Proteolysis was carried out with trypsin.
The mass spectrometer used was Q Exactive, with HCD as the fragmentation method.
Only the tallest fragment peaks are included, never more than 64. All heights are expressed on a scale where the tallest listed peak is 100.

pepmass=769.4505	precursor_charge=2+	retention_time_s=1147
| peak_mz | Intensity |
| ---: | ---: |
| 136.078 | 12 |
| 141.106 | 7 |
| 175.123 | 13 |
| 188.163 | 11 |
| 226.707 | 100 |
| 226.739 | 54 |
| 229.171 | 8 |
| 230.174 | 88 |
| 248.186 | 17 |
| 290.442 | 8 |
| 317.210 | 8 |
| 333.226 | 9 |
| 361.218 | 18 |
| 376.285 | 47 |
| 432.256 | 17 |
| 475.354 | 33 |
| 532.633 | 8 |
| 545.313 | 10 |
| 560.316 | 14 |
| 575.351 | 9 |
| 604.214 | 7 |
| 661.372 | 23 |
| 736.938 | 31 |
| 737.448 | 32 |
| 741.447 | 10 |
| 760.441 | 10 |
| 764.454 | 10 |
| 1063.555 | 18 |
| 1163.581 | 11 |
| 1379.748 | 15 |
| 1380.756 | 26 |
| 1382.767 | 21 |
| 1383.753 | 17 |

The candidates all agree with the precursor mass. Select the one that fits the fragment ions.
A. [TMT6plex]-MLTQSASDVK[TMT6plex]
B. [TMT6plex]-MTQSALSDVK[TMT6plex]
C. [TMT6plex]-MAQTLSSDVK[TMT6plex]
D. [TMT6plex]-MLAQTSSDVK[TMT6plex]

Answer C: [TMT6plex]-MAQTLSSDVK[TMT6plex]. Per candidate, the matched b and y ions number 5 for A, 4 for B, 8 for C and 6 for D.

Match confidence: 99%
Labelled peaks:
  230.174 tag ion
  333.226 a1
  361.218 b1
  376.285 y1
  432.256 b2
  475.354 y2
  545.313 y8-NH3 2+
  560.316 b3
  661.372 b4
  760.441 precursor-H2O 2+
  764.454 y5
  1063.555 b8